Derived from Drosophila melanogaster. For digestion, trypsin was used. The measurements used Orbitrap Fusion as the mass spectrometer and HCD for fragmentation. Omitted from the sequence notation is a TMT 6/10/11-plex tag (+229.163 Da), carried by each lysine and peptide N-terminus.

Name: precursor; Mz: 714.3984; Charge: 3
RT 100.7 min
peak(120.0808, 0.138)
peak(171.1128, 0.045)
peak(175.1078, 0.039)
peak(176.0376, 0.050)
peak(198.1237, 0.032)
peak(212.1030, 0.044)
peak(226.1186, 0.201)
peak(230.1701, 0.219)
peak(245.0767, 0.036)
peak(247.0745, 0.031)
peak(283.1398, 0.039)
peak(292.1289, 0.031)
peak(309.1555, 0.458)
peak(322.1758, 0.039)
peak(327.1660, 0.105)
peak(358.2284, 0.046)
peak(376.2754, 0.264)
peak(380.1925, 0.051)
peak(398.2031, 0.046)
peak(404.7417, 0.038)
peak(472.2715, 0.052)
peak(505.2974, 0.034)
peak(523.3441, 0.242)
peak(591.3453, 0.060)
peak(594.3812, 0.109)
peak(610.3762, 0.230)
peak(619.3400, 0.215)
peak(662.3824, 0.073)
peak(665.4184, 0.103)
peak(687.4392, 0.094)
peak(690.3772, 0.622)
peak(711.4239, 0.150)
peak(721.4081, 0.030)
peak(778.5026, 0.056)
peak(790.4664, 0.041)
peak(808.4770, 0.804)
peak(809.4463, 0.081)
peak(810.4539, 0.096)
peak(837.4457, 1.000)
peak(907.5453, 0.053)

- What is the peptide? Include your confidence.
  QGGFAFPQTAVPTSFK (0.99)

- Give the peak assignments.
  imm F 120.0808, int(AV) 171.1128, int(PQ-CO) 198.1237, int(PQ) 226.1186, whole tag 230.1701, int(PQT-H2O) 309.1555, int(PQT) 327.1660, b1 358.2284, y1 376.2754, int(PQTA) 398.2031, y5 2+ 404.7417, b3 472.2715, y2 523.3441, a4 591.3453, y3 610.3762, b4 619.3400, a5 662.3824, b5 690.3772, y4 711.4239, y5-H2O 790.4664, y5 808.4770, a6 809.4463, b6 837.4457, y6 907.5453

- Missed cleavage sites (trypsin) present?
  Missed cleavages: none.

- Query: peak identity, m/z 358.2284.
  m/z 358.2284 is identified as b1, representing the first residue (Q), charge 1+.

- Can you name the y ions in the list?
  y1, y2, y3, y4, y5 and y6.